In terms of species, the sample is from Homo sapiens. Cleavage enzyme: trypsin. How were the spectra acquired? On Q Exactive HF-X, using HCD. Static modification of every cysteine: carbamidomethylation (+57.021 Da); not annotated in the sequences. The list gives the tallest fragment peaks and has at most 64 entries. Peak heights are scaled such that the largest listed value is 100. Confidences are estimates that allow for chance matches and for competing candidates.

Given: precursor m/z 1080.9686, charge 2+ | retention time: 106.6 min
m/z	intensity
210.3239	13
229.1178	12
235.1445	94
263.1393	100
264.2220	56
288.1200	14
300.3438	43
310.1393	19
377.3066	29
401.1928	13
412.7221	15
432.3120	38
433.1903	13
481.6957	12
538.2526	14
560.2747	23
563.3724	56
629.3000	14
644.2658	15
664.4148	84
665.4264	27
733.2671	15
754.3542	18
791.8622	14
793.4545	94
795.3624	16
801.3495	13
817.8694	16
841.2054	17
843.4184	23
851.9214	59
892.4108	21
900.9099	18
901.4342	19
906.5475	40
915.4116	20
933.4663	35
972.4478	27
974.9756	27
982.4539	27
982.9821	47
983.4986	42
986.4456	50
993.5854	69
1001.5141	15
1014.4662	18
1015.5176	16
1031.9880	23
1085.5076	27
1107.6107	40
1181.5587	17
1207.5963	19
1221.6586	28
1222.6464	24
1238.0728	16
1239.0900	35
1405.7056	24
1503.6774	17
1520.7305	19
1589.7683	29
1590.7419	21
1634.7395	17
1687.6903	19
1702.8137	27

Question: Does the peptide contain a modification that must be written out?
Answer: Yes. The peptide carries the following: phosphorylation on S4, phosphorylation on S6 and a SILAC label on K18.

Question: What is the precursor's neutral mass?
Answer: 2159.923 Da, obtained as 2 × (m/z − 1.00728).

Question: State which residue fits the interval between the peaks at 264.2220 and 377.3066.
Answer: The difference is 113.0846, which corresponds to leucine or isoleucine (L/I), residue mass 113.0841.

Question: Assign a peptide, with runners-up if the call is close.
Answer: VYLS[Phospho]DS[Phospho]DNNSLETGEILK[Label:2H(4)]
Confidence: 0.99
Alternative assignments: none

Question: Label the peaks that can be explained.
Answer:
  264.2220 y2+
  377.3066 y3+
  563.3724 y5+
  664.4148 y6+
  793.4545 y7+
  906.5475 y8+
  993.5854 y9+
  1107.6107 y10+
  1221.6586 y11+
  1503.6774 y13+
  263.1393 b2+
  1405.7056 y13-H3PO4+
  1520.7305 y14-H3PO4+
  801.3495 y14-NH3++
  900.9099 y16-H3PO4++
  982.4539 y17-H3PO4++
  560.2747 b5-H3PO4+
  235.1445 a2+
  1031.9880 precursor-H3PO4++
  288.1200 internal-ETG

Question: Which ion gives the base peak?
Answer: Ion b2+ is the peak at m/z 263.1393: the first 2 residues (VY), charge 1+.

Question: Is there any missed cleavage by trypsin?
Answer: None present.